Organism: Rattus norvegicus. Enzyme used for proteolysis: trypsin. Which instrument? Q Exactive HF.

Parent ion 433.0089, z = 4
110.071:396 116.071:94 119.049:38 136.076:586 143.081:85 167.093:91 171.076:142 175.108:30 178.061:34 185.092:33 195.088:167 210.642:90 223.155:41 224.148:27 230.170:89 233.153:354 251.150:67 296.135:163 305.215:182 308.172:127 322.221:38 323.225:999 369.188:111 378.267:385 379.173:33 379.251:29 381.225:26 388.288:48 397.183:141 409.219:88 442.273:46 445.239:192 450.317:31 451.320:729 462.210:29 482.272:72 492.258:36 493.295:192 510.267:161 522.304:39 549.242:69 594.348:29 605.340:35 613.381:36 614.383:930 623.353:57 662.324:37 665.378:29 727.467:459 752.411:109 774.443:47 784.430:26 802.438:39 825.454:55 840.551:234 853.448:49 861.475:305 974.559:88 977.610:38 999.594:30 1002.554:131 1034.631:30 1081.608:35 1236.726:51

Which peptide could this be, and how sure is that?
#1 (+304.21)-STTTGHLIYK(+304.21) (confident, 99%)

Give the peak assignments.
y1 = 451.320, y2 = 614.383, y3 = 727.467, y4 = 840.551, y5 = 977.610, y6 = 1034.631, y8 = 1236.726, b2 = 493.295, b5 = 752.411, b6 2+ = 445.239, b7 = 1002.554, a7 = 974.559, internal GH-CO = 167.093, internal GH = 195.088, internal HL-CO = 223.155, internal HL = 251.150, internal TGH = 296.135, internal GHL = 308.172, internal TTGH = 397.183, internal TGHL = 409.219, immonium H = 110.071, immonium Y = 136.076, intact tag = 305.215

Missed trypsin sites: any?
Missed cleavages: none.

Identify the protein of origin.
Elongation factor 1-alpha 1 (Eef1a1, P62630), residues 21 to 30; it is shared, with other genes numbering 3.

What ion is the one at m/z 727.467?
What appears at m/z 727.467 is y3, namely the last 3 residues (IYK), charge 1+.

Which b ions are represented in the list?
b2, b5, b6 and b7.